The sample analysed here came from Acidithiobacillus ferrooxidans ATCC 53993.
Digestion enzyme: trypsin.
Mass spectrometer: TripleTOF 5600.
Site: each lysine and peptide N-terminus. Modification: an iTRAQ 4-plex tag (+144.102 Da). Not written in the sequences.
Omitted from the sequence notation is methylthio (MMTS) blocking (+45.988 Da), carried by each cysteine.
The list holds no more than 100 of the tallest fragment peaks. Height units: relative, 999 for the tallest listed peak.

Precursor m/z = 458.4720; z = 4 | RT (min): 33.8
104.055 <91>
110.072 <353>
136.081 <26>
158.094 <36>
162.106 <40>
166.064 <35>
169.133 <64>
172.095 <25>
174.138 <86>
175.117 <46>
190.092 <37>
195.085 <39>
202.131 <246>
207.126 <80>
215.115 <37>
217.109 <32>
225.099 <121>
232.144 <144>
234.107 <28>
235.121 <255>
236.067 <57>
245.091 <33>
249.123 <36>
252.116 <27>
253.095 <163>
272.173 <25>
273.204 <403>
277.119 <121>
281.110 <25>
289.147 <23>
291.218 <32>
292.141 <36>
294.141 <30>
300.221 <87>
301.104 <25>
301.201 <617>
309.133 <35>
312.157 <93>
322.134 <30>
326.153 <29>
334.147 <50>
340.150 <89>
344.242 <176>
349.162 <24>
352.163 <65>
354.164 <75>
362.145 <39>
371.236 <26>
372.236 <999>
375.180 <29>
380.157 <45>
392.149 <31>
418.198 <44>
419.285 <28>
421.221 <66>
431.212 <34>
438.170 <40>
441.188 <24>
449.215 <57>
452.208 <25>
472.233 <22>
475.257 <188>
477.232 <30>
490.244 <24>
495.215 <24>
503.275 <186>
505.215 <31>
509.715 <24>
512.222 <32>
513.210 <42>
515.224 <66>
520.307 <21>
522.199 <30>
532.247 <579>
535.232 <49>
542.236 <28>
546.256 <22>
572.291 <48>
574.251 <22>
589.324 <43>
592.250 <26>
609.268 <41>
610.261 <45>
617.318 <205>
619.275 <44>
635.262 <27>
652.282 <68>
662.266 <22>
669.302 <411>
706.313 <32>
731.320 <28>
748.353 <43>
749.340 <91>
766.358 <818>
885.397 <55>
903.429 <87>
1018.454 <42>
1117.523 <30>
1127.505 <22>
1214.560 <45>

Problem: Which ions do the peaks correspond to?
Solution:
104.055	imm. M
110.072	imm. H
158.094	y1-17
174.138	a1
175.117	y1
202.131	b1
215.115	y2-17
225.099	int(DH-28)
232.144	y2
235.121	int(HP)
253.095	int(DH)
273.204	a2
292.141	int(PHG)
301.201	b2
309.133	int(HGGG)
312.157	int(PVD)
326.153	y7-18^2
340.150	y10^3
344.242	a3
349.162	int(PHGG)
352.163	int(VDH)
372.236	b3
418.198	y4
449.215	int(PVDH)
452.208	y9^2
503.275	b4
515.224	y6-17
532.247	y6
589.324	a5
617.318	b5
652.282	y7-17
669.302	y7
748.353	y8-18
749.340	y8-17
766.358	y8
885.397	y9-18
903.429	y9
1018.454	y10
1117.523	y11
1214.560	y12

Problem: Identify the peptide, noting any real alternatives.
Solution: GVAMNPVDHPHGGGEGR (very high, 99%)

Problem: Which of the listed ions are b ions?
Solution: b1, b2, b3, b4 and b5.